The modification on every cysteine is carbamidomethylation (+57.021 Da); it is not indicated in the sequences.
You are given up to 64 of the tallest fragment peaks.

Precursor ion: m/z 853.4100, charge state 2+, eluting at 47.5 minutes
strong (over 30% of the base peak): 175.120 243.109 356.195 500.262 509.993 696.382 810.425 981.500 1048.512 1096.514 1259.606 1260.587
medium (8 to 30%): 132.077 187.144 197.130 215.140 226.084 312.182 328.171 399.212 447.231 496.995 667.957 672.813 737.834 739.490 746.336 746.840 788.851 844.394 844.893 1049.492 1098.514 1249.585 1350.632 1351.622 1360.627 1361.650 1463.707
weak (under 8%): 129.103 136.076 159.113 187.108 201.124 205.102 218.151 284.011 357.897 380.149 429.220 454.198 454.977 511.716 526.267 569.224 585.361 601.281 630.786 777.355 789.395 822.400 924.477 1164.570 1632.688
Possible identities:
#1 LTMTYDGNNPVTSHR 99%
PTMs: none | Molecular formula: C71H112N22O25S | Calculated monoisotopic mass: 1704.7890 Da | Mass error: +9.7 ppm | Cleavages seen: 12 of 14 | From protein: Solute carrier organic anion transporter family member 1B1 (SLCO1B1, Q9Y6L6) | Protein positions: 438-452
Matched peaks: y1 (175.120), y2 (312.182), y3 (399.212), y4 (500.262), y6 (696.382), y7 (810.425), y8 (924.477), y9 (981.500), y10 (1096.514), y11 (1259.606), y12 (1360.627), y13^2+ (746.336), b2 (215.140), b4 (447.231), y13-NH3^2+ (737.834), b2-H2O (197.130), b3-H2O (328.171), b4-H2O (429.220), a2 (187.144), precursor-H2O^2+ (844.394), precursor-NH3^2+ (844.893), int(VT) (201.124), int(TYD) (380.149), Imm-Y (136.076)

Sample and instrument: The sample material stems from Homo sapiens. Fragmentation method: HCD.